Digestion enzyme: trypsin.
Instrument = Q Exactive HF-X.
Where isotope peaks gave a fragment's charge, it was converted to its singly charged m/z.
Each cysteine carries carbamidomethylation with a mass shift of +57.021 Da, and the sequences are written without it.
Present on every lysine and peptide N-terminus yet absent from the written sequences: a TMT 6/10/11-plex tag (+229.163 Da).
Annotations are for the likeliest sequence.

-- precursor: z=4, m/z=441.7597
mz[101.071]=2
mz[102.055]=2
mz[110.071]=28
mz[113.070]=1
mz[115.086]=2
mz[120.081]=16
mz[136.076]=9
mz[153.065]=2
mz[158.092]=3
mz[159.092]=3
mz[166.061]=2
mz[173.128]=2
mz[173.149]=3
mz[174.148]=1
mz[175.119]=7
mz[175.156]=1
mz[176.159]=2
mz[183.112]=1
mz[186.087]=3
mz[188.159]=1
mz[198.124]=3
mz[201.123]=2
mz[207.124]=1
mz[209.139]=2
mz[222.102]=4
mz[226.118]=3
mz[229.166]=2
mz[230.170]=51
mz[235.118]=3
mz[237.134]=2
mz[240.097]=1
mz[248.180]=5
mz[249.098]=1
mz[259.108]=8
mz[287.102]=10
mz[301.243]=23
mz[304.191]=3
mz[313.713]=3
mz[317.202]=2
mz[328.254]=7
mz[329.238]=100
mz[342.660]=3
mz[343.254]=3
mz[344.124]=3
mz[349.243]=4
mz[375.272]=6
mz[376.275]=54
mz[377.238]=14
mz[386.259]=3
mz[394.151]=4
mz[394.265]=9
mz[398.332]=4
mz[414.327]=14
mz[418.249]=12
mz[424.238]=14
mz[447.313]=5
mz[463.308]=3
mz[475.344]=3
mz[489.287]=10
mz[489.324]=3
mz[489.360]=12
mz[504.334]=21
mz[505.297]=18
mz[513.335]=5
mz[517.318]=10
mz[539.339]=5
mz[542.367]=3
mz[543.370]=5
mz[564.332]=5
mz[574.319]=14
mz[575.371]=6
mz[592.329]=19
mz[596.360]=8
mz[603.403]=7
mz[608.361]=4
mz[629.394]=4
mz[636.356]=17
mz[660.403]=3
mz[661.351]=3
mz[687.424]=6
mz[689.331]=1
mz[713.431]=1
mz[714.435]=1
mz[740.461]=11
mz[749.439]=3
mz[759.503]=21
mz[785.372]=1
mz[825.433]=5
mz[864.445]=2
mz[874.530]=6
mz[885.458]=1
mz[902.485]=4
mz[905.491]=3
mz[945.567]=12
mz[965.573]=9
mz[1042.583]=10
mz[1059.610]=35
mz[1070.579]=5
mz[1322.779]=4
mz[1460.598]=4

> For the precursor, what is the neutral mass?
With 1.00728 as the proton mass, (m/z − 1.00728) × 4 = 1763.010 Da.

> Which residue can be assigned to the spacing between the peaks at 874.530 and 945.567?
Delta = 71.037; match: alanine (A) (residue mass 71.037).

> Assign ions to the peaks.
* 230.170 = intact tag
* 1059.610 = y7+
* 759.503 = y4+
* 592.329 = b3+
* 505.297 = b2+
* 120.081 = immonium F
* 574.319 = b3-H2O+
* 377.238 = b1+
* 945.567 = y6+
* 1042.583 = y7-NH3+
* 175.119 = y1+
* 874.530 = y5+
* 564.332 = a3+
* 629.394 = y3-NH3+
* 349.243 = a1+
* 158.092 = y1-NH3+
* 101.071 = immonium Q

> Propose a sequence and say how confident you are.
FQSLNADINKR
Posterior probability: 99%

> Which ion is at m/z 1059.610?
m/z 1059.610 is due to y7+, that is, the last 7 residues (NADINKR), charge 1+.